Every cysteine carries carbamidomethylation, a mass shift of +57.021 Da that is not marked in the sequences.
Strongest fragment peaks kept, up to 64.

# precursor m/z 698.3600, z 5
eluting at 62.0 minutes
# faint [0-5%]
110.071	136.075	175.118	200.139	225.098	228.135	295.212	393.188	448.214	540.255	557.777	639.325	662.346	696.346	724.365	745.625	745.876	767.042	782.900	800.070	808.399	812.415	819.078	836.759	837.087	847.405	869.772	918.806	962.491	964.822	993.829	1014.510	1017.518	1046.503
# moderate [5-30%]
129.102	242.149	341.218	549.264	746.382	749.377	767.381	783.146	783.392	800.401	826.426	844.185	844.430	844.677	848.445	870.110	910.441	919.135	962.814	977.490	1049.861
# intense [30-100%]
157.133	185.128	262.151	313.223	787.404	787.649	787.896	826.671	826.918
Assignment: LAGVPASHFVGVDGVRAFLQTYSHEVSLTADSR with an M+1 precursor (prob. 90%)
Modified residues: none
Elemental formula: C155H240N44O48
Calculated monoisotopic mass: 3485.7692 Da
Matched intensity: 39%
Bond coverage: 16 of 32
Order not fixed by the main ion series: L1-A2, P5-H8, G11-D13, G14-S23, A30-D31
Fragment annotation:
110.071: immonium H
136.075: immonium Y
157.133: a2
175.118: y1
185.128: b2
228.135: int. AGV
242.149: b3
262.151: y2
313.223: a4
341.218: b4
393.188: int. PASH
448.214: y4
540.255: int. PASHF
549.264: y5
557.777: y10++
639.325: int. PASHFV
662.346: y6
746.382: y20+++
749.377: y7
836.759: y23+++
837.087: y23+++ isotope
848.445: y8
869.772: y24+++
870.110: y24+++ isotope
918.806: y25+++
919.135: y25+++ isotope
977.490: y9

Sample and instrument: The sample derives from Homo sapiens. Protease: trypsin. Fragmentation used: HCD.